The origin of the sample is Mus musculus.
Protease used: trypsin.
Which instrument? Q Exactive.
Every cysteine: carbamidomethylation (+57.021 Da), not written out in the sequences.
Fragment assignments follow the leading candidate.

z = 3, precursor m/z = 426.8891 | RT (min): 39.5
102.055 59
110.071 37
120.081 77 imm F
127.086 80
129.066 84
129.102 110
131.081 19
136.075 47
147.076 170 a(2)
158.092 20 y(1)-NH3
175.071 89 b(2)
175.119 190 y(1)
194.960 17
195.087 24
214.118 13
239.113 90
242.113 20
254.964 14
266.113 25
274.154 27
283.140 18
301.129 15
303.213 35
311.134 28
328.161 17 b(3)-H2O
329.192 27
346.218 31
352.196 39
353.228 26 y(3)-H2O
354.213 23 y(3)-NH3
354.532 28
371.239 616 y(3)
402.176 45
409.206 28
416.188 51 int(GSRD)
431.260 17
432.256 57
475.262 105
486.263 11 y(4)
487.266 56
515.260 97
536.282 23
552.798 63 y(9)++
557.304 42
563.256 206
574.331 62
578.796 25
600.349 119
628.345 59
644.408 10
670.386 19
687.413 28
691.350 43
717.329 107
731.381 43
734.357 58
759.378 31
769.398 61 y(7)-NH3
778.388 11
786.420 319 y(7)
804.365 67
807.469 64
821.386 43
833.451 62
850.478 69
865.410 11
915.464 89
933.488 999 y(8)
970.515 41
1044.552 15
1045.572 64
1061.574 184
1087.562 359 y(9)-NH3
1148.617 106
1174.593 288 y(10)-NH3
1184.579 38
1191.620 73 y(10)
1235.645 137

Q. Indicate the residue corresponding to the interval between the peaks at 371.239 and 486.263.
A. The residue matching the gap of 115.024 is aspartate (D), residue mass 115.027.

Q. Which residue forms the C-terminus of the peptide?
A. R (arginine).

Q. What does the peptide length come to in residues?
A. 11 amino acid residues.

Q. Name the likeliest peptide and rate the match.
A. SSK[Carbamyl]FGSRDPVR
Posterior probability: 90%